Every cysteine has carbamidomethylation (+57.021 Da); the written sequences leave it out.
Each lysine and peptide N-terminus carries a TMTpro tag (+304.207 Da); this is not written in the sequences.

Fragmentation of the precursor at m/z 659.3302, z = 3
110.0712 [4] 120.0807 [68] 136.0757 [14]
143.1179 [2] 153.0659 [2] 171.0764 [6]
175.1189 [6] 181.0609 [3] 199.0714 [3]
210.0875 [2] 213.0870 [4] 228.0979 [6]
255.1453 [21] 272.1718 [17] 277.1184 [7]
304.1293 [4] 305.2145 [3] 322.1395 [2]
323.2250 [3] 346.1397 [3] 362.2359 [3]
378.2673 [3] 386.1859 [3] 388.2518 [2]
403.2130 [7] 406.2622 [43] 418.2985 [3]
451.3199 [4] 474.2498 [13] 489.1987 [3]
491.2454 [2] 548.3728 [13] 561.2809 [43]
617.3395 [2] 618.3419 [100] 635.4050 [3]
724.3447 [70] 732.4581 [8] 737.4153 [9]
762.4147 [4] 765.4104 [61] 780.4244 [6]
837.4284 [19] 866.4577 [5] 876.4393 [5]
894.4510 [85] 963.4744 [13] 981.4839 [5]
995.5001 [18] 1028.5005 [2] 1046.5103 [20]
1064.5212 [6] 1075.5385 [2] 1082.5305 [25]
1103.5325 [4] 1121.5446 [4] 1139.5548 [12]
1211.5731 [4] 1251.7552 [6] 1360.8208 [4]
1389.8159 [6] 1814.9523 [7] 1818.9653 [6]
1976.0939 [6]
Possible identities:
1. TPDFESTGLYSAMPR (99%)
Elemental formula: C81[13C]7H135N19[15N]2O28S; Theoretical neutral mass: 1974.9682 Da; Precursor error: +0.3 ppm; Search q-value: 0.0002; Neutral mass: 1974.969 Da; Stretches of unproven order: P2-D3
Peak labels: imm. F (120.0807), imm. Y (136.0757), y1 (175.1189), PD internal (213.0870), y2-NH3 (255.1453), y2 (272.1718), FE internal (277.1184), YSA-H2O internal (304.1293), whole tag (305.2145), YSA internal (322.1395), a1 (378.2673), y3-NH3 (386.1859), y3 (403.2130), b1 (406.2622), y4 (474.2498), PDFE internal (489.1987), y5 (561.2809), b3 (618.3419), y6 (724.3447), a4 (737.4153), b4 (765.4104), y7 (837.4284), a5 (866.4577), b5-H2O (876.4393), b5 (894.4510), b6-H2O (963.4744), b6 (981.4839), y9 (995.5001), b7-H2O (1064.5212), b7 (1082.5305), b8-H2O (1121.5446), b8 (1139.5548), y11 (1211.5731)

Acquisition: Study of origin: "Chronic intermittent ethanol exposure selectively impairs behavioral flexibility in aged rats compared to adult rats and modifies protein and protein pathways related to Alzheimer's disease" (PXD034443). The sample under study is from Rattus norvegicus. The sample: material: hippocampus; time: aged (70 weeks old at start); tmt mix: ethanol gavage and water gavage rats; fraction: 24. The digestion used trypsin. Mass spectrometer: Q Exactive HF.